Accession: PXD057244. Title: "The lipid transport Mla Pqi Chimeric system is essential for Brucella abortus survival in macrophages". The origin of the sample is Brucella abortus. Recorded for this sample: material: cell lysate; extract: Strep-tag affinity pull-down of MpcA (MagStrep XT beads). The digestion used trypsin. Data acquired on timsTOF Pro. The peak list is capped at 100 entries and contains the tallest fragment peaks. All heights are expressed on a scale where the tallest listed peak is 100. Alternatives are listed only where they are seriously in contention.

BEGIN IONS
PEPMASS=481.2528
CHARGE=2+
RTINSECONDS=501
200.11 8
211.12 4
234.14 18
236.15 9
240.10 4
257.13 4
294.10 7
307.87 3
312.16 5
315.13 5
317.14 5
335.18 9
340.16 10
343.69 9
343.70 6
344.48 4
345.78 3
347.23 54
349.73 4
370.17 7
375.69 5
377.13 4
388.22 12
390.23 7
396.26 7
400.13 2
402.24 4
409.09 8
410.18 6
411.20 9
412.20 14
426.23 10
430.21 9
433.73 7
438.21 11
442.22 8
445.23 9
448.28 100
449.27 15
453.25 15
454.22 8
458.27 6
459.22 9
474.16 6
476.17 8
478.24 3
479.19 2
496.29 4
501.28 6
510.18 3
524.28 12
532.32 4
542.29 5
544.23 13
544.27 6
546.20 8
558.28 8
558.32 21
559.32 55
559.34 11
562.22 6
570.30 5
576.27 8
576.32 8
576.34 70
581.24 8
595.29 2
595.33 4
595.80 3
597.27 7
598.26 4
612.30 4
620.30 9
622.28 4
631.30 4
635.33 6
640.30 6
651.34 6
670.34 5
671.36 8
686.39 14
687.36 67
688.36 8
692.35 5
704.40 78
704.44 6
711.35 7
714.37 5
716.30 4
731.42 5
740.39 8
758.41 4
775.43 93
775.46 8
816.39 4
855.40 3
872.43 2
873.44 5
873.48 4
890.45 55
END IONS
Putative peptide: ADAQQTLSK (confident, 99%)
Modifications: none | Mass error: +3.6 ppm | Share of listed intensity explained: 48% | Cleavages seen: 7 of 8 | Order taken from the database: S8-K9
Assignments:
  234.14 y2
  347.23 y3
  448.28 y4
  576.34 y5
  704.40 y6
  775.43 y7
  388.22 y7^2
  890.45 y8
  687.36 y6-NH3
  343.70 y6-H2O^2
  758.41 y7-NH3
  873.44 y8-NH3
  240.10 b3-H2O
  597.27 b6-H2O
  315.13 internal DAQ